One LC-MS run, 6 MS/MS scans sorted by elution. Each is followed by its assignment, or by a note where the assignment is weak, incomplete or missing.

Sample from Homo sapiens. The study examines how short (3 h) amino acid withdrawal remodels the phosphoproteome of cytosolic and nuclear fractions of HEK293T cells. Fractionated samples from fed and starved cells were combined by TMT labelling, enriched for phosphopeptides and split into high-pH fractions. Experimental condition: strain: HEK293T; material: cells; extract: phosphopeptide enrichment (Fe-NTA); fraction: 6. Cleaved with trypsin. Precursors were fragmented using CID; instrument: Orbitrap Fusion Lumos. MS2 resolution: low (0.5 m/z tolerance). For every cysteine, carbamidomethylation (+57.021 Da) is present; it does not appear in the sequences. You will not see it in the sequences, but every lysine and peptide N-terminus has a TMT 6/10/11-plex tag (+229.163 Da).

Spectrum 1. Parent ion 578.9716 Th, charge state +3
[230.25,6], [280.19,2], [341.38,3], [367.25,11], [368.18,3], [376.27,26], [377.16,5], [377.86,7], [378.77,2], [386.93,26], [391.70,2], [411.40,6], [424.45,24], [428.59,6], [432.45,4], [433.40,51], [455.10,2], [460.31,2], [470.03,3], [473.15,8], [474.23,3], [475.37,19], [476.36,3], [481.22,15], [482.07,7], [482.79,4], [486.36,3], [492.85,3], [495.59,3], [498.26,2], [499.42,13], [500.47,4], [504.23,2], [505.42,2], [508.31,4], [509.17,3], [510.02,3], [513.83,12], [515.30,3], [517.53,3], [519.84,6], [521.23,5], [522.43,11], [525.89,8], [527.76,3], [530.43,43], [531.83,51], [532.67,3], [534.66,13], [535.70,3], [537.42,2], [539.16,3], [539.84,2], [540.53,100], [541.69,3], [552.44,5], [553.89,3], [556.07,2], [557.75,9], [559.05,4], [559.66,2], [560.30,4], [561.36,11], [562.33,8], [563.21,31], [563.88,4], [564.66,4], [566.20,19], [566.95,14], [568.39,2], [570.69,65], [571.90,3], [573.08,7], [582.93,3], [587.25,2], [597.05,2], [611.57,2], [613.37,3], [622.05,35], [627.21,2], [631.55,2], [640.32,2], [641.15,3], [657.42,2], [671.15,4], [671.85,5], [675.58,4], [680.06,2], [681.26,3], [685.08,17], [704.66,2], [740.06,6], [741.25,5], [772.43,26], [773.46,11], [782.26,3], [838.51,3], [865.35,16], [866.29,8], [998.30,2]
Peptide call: HPGCTT[Phospho]PVTVK - 98%
Annotation: b1 = 367.25; b1 iso1 = 368.18; y1 = 376.27; y1 iso1 = 377.16; y5^2+ = 386.93; b6-98^2+ = 433.40; y2 = 475.37; y2 iso1 = 476.36; b3 = 521.23; b7^2+ = 530.43; b9-18^2+ = 622.05; y4 = 675.58; b4 = 681.26; y10^2+ = 685.08; y5 = 772.43; y5 iso1 = 773.46; b5 = 782.26; b6-98 = 865.35; b6-98 iso1 = 866.29

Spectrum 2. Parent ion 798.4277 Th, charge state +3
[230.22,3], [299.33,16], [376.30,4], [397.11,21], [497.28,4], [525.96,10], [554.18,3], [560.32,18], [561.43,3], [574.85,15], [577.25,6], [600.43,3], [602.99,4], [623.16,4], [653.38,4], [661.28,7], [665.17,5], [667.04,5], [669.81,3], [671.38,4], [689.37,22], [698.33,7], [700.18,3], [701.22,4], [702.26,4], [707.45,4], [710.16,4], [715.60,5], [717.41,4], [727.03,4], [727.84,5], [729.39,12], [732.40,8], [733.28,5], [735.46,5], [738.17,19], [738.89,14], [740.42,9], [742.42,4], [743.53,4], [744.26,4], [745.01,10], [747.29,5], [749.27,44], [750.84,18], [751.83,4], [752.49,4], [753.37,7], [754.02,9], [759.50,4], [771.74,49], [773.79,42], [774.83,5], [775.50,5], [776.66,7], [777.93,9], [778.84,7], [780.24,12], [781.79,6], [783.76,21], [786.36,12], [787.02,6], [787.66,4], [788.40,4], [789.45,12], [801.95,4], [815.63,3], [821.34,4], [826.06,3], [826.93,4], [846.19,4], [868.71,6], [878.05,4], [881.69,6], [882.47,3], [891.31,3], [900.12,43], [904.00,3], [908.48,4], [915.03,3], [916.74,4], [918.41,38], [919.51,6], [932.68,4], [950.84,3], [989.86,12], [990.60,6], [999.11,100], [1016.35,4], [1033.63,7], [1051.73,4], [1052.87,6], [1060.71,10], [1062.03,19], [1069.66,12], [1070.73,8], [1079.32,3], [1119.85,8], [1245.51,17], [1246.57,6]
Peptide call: S[Phospho]PTPVKPTEPCTPSK - 95%
Annotation: y1 = 376.30; b1 = 397.11; b3-98 = 497.28; b6-98^2+ = 525.96; y3 = 560.32; y3 iso1 = 561.43; y8^2+ or b6^2+ = 574.85; y4 = 661.28; b9-98^2+ = 689.37; b9-18^2+ = 729.39; b9^2+ = 738.89; b10-18^2+ = 777.93; y10^2+ = 801.95; y5 = 821.34; y12^2+ = 900.12; y6 = 918.41; y6 iso1 = 919.51; y14^2+ = 999.11; y9 or b7 = 1245.51

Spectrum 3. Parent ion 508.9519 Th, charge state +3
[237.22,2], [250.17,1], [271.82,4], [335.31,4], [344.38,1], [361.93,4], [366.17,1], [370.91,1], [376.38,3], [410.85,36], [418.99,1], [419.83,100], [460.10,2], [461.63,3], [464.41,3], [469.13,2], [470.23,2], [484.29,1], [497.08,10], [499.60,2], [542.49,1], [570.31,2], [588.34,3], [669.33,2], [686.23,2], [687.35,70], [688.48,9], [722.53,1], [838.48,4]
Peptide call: SGLTVPTS[Phospho]PK - 95%
Annotation: y3-98^2+ = 271.82; b5-18^2+ = 335.31; y1 = 376.38; y5-18^2+ = 410.85; y5^2+ = 419.83; b4 = 588.34; b5-18 = 669.33; b5 = 687.35; b5 iso1 = 688.48; y5 = 838.48

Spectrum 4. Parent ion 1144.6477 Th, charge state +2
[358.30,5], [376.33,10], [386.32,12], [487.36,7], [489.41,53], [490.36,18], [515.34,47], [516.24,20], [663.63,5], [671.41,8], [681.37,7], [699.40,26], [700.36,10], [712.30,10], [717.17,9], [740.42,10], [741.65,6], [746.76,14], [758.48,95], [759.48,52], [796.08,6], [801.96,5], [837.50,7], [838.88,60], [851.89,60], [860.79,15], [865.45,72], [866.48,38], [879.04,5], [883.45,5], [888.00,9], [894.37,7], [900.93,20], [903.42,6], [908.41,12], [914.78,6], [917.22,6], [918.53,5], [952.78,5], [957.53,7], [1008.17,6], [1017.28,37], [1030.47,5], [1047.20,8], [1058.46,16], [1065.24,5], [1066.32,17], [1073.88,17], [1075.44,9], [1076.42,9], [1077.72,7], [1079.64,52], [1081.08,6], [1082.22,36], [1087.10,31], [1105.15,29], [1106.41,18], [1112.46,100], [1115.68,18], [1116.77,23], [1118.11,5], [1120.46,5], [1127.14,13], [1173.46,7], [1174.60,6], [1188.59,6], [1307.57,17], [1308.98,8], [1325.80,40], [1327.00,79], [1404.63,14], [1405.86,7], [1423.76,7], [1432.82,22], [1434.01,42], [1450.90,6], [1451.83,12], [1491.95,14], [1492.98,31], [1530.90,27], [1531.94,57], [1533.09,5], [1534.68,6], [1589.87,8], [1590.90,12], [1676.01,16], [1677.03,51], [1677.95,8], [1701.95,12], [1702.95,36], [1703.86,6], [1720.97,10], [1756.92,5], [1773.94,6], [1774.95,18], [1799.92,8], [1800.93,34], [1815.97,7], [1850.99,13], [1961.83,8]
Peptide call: GVEPSPS[Phospho]PIKPGDIK - 99%
Annotation: y1 = 376.33; b2 = 386.32; a3 = 487.36; y2 = 489.41; y2 iso1 = 490.36; b3 = 515.34; b3 iso1 = 516.24; y8^2+ = 663.63; a5 = 671.41; b5-18 = 681.37; b5 = 699.40; b5 iso1 = 700.36; b10-98^2+ = 717.17; y5-18 = 740.42; y10-98^2+ or y9^2+ = 746.76; y5 = 758.48; y5 iso1 = 759.48; y11^2+ or y12-98^2+ = 838.88; b13-98^2+ = 851.89; b7-98 = 865.45; b7-98 iso1 = 866.48; y14-98^2+ = 952.78; y6 = 1115.68; y8 = 1325.80; b10-98 = 1432.82; y10-98 = 1491.95; y9 = 1492.98; b10 = 1530.90; y10 = 1589.87; y12-98 = 1676.01; y11 = 1677.03; y11 iso1 = 1677.95; b13-98 = 1701.95; y12-17 = 1756.92; y12 = 1773.94; b13 = 1799.92

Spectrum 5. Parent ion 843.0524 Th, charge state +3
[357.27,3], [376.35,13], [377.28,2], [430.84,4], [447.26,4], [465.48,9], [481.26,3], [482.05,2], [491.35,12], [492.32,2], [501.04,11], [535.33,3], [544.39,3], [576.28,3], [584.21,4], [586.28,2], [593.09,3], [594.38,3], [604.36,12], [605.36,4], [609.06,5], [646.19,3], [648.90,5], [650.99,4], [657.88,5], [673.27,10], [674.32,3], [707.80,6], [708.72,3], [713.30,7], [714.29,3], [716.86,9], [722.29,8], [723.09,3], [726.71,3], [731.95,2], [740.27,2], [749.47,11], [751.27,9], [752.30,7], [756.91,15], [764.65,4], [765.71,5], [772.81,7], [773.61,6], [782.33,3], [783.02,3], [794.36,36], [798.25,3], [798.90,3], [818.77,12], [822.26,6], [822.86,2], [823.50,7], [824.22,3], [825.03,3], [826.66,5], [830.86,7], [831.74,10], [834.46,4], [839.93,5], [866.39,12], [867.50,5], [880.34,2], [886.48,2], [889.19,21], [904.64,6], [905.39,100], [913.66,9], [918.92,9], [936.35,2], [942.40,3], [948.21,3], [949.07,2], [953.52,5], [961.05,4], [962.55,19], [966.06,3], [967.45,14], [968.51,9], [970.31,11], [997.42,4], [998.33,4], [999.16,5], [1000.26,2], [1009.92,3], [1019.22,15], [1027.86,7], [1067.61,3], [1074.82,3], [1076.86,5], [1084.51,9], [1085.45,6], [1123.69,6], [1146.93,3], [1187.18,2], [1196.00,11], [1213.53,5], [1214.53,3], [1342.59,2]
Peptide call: ATSSHFS[Phospho]ASEESMDFLDK - 80% or ATSSHFSAS[Phospho]EESMDFLDK - 15%
Annotation (best match): y1 or y4^2+ = 376.35; b7-98^2+ = 465.48; y2 = 491.35; y2 iso1 = 492.32; b8-98^2+ = 501.04; b9-98^2+ = 544.39; b4 = 576.28; y3 = 604.36; y3 iso1 = 605.36; b11-98^2+ = 673.27; b12-98^2+ = 716.86; b11^2+ = 722.29; y4 or y11^2+ = 751.27; b12-18^2+ = 756.91; b13-98^2+ = 782.33; b13^2+ = 831.74; b14-98^2+ = 839.93; y5 = 866.39; y5 iso1 = 867.50; b14^2+ = 889.19; b15-98^2+ = 913.66; b15^2+ = 962.55; y14-18^2+ = 967.45; b16-98^2+ = 970.31; y6 = 997.42; b16^2+ = 1019.22; y7 = 1084.51; y7 iso1 = 1085.45; y8 = 1213.53; y8 iso1 = 1214.53; y9 = 1342.59

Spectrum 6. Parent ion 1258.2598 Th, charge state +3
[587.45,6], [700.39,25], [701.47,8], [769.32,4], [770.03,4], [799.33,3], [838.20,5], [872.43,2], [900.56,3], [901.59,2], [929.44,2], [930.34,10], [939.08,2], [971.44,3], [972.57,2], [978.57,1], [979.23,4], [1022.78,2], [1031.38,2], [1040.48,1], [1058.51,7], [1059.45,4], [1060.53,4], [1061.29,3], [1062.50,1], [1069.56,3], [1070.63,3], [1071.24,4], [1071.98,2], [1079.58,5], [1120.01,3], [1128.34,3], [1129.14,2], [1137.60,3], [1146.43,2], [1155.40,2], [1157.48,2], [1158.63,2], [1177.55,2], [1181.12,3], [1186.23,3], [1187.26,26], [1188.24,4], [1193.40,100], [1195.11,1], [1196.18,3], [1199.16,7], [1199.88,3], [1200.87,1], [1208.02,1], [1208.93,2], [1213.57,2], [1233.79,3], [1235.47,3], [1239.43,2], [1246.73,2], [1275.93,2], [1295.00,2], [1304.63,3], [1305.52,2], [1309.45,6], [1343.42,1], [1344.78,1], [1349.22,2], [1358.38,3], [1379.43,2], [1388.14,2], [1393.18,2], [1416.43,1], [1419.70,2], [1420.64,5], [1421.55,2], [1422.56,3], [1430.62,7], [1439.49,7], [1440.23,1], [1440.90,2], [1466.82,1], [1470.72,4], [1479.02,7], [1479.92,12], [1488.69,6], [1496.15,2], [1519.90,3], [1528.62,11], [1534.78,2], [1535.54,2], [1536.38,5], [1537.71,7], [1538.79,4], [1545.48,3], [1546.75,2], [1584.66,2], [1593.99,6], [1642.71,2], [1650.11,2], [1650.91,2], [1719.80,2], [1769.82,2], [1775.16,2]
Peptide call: KPVNYSQFDHS[Phospho]DS[Phospho]DDDFVSATVPLNK - 98%
Annotation: b1 = 587.45; y4 = 700.39; y4 iso1 = 701.47; y5 = 799.33; y6 = 900.56; y6 iso1 = 901.59; b12-98^2+ = 930.34; y7 = 971.44; y7 iso1 = 972.57; y8 = 1058.51; y8 iso1 = 1059.45; b5 = 1060.53; y17-98^2+ = 1069.56; b14-98^2+ = 1071.24; b14^2+ = 1120.01; b15-98^2+ = 1128.34; b15^2+ = 1177.55; b16-98^2+ = 1186.23; y11 = 1419.70; b22-17^2+ or b22-18^2+ = 1528.62; y12 = 1534.78; b9 = 1537.71; b9 iso1 = 1538.79